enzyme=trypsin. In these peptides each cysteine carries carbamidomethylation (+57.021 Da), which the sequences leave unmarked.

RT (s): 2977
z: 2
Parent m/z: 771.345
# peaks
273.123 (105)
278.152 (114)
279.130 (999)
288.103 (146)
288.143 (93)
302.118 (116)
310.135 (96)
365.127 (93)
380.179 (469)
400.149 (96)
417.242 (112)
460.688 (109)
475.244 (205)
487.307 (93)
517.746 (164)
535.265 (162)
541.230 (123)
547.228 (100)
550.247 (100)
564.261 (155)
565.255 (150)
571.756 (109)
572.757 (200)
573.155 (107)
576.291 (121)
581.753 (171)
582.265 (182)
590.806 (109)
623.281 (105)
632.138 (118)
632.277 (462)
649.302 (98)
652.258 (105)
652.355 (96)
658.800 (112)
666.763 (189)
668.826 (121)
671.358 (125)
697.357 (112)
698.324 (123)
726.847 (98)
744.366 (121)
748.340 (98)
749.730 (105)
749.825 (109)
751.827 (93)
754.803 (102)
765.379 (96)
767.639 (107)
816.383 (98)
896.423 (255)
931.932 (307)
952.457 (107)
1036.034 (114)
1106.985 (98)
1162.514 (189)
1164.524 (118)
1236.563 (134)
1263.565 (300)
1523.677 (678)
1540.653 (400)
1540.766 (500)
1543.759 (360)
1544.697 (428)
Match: MRFEPSGDLETPY
ID confidence: toss-up, 60%
Peak annotations: 279.130: y2; 288.143: b2; 380.179: y3; 460.688: b8^2; 547.228: b4-17; 564.261: b4; 572.757: b10-18^2; 581.753: b10^2; 623.281: b11-18^2; 632.277: b11^2; 748.340: b6; 1162.514: b10; 1236.563: y11-18; 1263.565: b11